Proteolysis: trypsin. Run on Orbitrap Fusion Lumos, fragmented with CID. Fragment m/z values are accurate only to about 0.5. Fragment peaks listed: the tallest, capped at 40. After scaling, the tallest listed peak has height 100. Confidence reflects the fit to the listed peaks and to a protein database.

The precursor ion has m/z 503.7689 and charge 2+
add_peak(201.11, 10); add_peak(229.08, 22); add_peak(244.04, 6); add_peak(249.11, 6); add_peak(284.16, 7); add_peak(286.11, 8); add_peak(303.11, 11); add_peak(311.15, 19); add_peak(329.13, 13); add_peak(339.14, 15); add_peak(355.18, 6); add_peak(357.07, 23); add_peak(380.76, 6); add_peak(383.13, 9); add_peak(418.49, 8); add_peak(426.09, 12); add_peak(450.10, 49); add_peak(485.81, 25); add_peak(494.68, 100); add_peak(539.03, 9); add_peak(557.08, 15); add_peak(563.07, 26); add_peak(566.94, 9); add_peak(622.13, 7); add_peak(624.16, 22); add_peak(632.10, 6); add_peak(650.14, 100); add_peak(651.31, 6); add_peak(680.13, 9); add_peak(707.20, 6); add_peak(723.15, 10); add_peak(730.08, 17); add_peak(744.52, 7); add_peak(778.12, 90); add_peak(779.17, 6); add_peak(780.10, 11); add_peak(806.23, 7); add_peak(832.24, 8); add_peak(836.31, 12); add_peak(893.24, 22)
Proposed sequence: IDGASLFQR (99%)
Formula: C44H71N13O14 | Precursor error: -1.1 ppm | Bond coverage: 7 of 8 | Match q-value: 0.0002 | Measured neutral mass: 1005.523 Da | Residues whose order the peaks leave open: G3-A4
Explained peaks: a2+ (201.11), b2+ (229.08), b3+ or y2-NH3+ (286.11), y2+ (303.11), b4+ (357.07), y7-H2O++ (380.76), b5-H2O+ (426.09), y3+ (450.10), precursor-H2O++ (494.68), b6-H2O+ (539.03), b6+ (557.08), y4+ (563.07), y5-H2O+ (632.10), y5+ (650.14), y5+ 13C (651.31), y7+ (778.12), y7+ 13C (779.17), b8+ (832.24), y8+ (893.24)